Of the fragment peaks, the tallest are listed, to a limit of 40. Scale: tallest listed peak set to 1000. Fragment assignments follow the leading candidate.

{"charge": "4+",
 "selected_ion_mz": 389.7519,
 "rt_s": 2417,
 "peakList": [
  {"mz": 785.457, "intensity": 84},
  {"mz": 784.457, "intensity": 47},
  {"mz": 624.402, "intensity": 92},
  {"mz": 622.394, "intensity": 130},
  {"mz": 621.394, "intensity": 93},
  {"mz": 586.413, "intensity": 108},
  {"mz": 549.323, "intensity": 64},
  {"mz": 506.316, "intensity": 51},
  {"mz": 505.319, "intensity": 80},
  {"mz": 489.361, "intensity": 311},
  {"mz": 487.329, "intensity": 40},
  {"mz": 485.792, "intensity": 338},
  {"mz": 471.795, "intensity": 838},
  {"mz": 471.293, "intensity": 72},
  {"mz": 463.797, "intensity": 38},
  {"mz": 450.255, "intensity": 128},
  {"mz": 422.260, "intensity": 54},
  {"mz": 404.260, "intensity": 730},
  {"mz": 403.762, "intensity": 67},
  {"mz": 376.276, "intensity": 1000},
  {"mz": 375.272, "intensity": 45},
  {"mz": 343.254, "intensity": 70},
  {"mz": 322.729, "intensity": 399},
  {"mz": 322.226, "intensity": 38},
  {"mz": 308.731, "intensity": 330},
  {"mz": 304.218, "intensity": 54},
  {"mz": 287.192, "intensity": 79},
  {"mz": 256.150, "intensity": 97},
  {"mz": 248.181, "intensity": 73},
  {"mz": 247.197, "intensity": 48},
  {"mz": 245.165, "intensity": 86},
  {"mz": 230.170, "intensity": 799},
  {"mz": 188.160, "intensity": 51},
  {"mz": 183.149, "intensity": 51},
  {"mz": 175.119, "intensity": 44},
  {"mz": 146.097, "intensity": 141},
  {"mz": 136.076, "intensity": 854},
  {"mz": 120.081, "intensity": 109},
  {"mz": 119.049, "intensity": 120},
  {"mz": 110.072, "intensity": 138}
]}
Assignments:
376.276	y1 +K[+229.1629]
489.361	y2 +L
586.413	y3 +P
287.192	b1 +[+229.1629]-G
322.729	b2(2+) +K[+229.1629]
404.260	b3(2+) +Y
485.792	b4(2+) +Y
136.076	imm. Y
230.170	intact tag
ID: [+229.1629]-GK[+229.1629]YYPLK[+229.1629] (0.99)
Calculated mass: 1554.9742 Da | Bond coverage: 6 of 6 | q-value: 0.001 | From protein: Creatine kinase M-type (Ckm, P07310) | Observed mass: 1554.978 Da | Stretches of unproven order: none

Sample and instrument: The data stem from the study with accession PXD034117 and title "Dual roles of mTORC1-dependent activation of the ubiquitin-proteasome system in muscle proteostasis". This sample is of Mus musculus origin. Protease: trypsin. The peptides were measured on Q Exactive HF.